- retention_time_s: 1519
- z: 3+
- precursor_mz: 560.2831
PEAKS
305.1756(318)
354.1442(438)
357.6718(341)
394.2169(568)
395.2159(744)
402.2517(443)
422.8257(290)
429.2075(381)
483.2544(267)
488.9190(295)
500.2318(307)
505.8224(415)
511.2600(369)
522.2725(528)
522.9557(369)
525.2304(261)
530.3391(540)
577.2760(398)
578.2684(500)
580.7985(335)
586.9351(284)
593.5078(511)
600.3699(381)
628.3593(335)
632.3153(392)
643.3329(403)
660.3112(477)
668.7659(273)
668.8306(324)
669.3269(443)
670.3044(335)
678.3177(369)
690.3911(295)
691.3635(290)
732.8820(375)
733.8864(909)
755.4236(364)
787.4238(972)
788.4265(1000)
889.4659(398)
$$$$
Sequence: DVKWDFTPC[Carbamidomethyl]KNLR, probability 0.90
Calculated monoisotopic mass: 1677.8297 Da | Mass error: -1.3 ppm | Matched intensity: 32% | Bond coverage: 5 of 12 | Observed mass: 1677.827 Da
Assignments: y6 787.4238 | y6(2+) 394.2169 | y4 530.3391 | y10-17(2+) 660.3112 | y3 402.2517 | y10(2+) 13C 669.3269 | int. KWDF 577.2760 | y11(2+) 732.8820 | b4-18 511.2600 | y10(2+) 668.8306 | int. PC[Carbamidomethyl]KN 500.2318 | y11(3+) 488.9190

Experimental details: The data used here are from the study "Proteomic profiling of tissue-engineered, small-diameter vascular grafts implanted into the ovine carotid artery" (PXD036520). Species of origin: Ovis aries. Digestion protease: trypsin. Measurements were performed with timsTOF Pro as the instrument.